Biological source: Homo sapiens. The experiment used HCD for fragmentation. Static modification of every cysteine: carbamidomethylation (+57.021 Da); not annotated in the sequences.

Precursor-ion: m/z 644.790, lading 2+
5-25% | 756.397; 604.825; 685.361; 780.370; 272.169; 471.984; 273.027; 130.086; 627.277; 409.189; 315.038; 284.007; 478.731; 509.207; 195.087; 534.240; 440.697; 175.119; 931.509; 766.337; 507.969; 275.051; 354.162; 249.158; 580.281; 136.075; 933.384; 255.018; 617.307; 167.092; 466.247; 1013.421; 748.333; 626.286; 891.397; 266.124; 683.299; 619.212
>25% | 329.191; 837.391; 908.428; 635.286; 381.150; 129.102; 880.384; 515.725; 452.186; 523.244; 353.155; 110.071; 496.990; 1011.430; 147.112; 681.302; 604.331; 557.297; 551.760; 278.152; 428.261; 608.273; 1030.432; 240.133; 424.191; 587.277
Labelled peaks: y_1 147.112 | y_2 278.152 | y_3 409.189 | y_6 681.302 | y_7 780.370 | y_8 837.391 | y_9 908.428 | y_11²⁺ 551.760 | y_12²⁺ 587.277 | b_4 381.150 | b_5 452.186 | b_6 509.207 | b_7 608.273 | b_9 766.337 | b_10 880.384 | b_10²⁺ 440.697 | b_11 1011.430 | y_1-H2O 129.102 | y_1-NH3 130.086 | y_9-NH3 891.397 | b_9-H2O 748.333 | a_4 353.155 | a_5 424.191 | a_7 580.281 | int. GH-CO 167.092 | int. GH 195.087 | int. AGH 266.124 | H immonium 110.071
Proposed peptide: DAGHAGVSANMMK [very high, 99%]
Modifications: none
Monoisotopic mass: 1287.5700 Da
Bonds covered: 10 of 12
From protein: Spindlin-1 (SPIN1, Q9Y657)
Taxon: Homo sapiens
Measured neutral mass: 1287.565 Da
Stretches of unproven order: G3-H4, S8-A9